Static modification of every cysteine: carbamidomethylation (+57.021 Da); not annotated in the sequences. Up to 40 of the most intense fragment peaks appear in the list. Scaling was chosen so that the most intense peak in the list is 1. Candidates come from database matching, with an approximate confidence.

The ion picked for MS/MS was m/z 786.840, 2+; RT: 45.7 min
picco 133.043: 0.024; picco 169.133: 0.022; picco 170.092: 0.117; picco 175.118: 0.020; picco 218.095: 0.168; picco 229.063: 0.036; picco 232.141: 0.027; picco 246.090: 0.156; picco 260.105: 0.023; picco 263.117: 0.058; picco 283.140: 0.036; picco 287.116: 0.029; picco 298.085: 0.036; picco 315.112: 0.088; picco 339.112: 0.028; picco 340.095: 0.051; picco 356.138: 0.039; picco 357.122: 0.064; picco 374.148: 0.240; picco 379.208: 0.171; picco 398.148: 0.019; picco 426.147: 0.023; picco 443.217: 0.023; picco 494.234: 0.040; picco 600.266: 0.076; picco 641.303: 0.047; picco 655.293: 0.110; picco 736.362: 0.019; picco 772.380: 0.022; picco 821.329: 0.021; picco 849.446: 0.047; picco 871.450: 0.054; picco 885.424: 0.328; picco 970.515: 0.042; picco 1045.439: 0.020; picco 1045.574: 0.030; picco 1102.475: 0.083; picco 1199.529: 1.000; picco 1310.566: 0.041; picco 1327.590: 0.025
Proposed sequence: NMQPGCPFFDFGR (prob. 0.99)
Molecular formula: C70H97N19O19S2
Calculated monoisotopic mass: 1571.6650 Da
Matched intensity: 82%
From protein: Lipase domain-containing protein (NEZAVI_LOCUS15143, A0A9P0MXJ0)
Observed mass: 1571.665 Da
Labelled peaks:
picco 133.043: 0.024 "Imm-C(cam)"; picco 169.133: 0.022 "unknown"; picco 170.092: 0.117 "unknown"; picco 175.118: 0.020 "y1"; picco 218.095: 0.168 "a2"; picco 229.063: 0.036 "b2-NH3"; picco 232.141: 0.027 "y2"; picco 246.090: 0.156 "b2"; picco 260.105: 0.023 "internal MQ"; picco 263.117: 0.058 "unknown"; picco 283.140: 0.036 "internal QPG"; picco 287.116: 0.029 "unknown"; picco 298.085: 0.036 "unknown"; picco 315.112: 0.088 "internal PGC"; picco 339.112: 0.028 "unknown"; picco 340.095: 0.051 "unknown"; picco 356.138: 0.039 "b3-H2O"; picco 357.122: 0.064 "b3-NH3"; picco 374.148: 0.240 "b3"; picco 379.208: 0.171 "y3"; picco 398.148: 0.019 "unknown"; picco 426.147: 0.023 "unknown"; picco 443.217: 0.023 "y7^2"; picco 494.234: 0.040 "y4"; picco 600.266: 0.076 "y10^2"; picco 641.303: 0.047 "y5"; picco 655.293: 0.110 "y11-H2O^2"; picco 736.362: 0.019 "unknown"; picco 772.380: 0.022 "unknown"; picco 821.329: 0.021 "unknown"; picco 849.446: 0.047 "unknown"; picco 871.450: 0.054 "unknown"; picco 885.424: 0.328 "y7"; picco 970.515: 0.042 "unknown"; picco 1045.439: 0.020 "unknown"; picco 1045.574: 0.030 "unknown"; picco 1102.475: 0.083 "y9"; picco 1199.529: 1.000 "y10"; picco 1310.566: 0.041 "y11-NH3"; picco 1327.590: 0.025 "y11"
Probably mixed in: KGTLEDQVVQTNPVLEAFGNAK, 3+, precursor 786.75. Ions: y7 (736.362); b7 (772.380); y8 (849.446); b8 (871.450); b9 (970.515)

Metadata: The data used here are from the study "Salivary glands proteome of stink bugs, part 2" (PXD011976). The sample was prepared from Nezara viridula. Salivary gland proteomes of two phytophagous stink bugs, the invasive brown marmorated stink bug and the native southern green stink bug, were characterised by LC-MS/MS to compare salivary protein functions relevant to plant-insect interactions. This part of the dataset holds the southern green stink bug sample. Recorded for this sample: material: salivary glands; sex and stage: mature female; extract: soluble protein extract, trypsin digest. The peptides result from digestion with trypsin. Analysis was carried out on Q Exactive Plus.